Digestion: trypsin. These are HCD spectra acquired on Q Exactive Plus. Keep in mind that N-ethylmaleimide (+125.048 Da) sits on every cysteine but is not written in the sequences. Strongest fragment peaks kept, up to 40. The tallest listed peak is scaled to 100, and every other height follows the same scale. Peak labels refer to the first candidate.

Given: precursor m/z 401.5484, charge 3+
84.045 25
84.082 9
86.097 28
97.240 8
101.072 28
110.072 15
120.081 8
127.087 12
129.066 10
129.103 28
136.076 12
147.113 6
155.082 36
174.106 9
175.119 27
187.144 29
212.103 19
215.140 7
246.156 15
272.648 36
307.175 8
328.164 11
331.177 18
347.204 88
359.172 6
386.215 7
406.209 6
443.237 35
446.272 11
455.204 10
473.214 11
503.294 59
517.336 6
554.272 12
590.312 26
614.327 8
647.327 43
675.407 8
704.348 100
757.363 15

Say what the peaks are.
347.204 -> y3 | 503.294 -> y5 | 101.072 -> immonium Q | 175.119 -> y1 | 84.045 -> immonium Q-NH3 | 110.072 -> immonium H | 757.363 -> b7 | 246.156 -> y2 | 554.272 -> b5-H2O | 136.076 -> immonium Y | 446.272 -> y4 | 473.214 -> b4 | 455.204 -> b4-H2O | 174.106 -> y3++ | 614.327 -> y6-NH3 | 307.175 -> y6-H2O++

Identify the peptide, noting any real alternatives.
AYHTVQGVTAR
ID confidence: very strong, 99%
Lower-ranked matches: none close

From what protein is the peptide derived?
Ceramide transfer protein (cert, Q9Y128), residues 420 to 430.

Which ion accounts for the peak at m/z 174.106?
The annotation at m/z 174.106 is y3++, which stands for the last 3 residues (TAR), charge 2+.

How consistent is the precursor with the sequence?
Taking 401.5474 as the calculated m/z, the error equals +2.5 ppm.